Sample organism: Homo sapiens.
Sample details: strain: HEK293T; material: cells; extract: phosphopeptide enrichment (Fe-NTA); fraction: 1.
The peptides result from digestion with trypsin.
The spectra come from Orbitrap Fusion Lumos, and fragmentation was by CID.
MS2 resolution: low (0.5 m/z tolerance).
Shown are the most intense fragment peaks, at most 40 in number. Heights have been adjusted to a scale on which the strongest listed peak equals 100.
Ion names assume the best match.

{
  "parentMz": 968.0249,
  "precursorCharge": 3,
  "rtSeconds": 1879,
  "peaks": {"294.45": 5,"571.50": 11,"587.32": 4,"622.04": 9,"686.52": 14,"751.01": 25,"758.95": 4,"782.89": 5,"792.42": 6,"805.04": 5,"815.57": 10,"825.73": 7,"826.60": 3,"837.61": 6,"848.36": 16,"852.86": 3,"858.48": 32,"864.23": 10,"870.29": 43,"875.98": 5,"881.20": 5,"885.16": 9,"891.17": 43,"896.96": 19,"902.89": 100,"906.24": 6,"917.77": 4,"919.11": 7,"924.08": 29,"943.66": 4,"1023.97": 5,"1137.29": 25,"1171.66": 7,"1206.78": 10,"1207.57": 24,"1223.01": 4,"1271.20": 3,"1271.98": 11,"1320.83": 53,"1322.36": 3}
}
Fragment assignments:
mz,ion
1320.83,b17++
870.29,y7-NH3
751.01,b9++
1137.29,b14++
686.52,b8++
1271.98,b17-H3PO4++
571.50,b6++
1206.78,b16-H3PO4++
622.04,b7++
1171.66,b15-H3PO4++
792.42,b10-H3PO4++
875.98,b11-H3PO4++
294.45,b1++
587.32,b1
Assignment: [TMT6plex]-K[TMT6plex]PAQEETEET[Phospho]S[Phospho]S[Phospho]QES[Phospho]AEED - 90%
Modifications: a TMT 6/10/11-plex tag on the N-terminus, a TMT 6/10/11-plex tag on K1, phosphorylation on T10, phosphorylation on S11, phosphorylation on S12 and phosphorylation on S15 | Theoretical neutral mass: 2901.0574 Da | Share of listed intensity explained: 38% | Source protein: High mobility group protein HMGI-C (HMGA2, P52926) | Location: 91-109 | Precursor neutral mass: 2901.053 Da | Residues the ladder does not order: P2-E6, T10-E14, S15-E17, E18-D19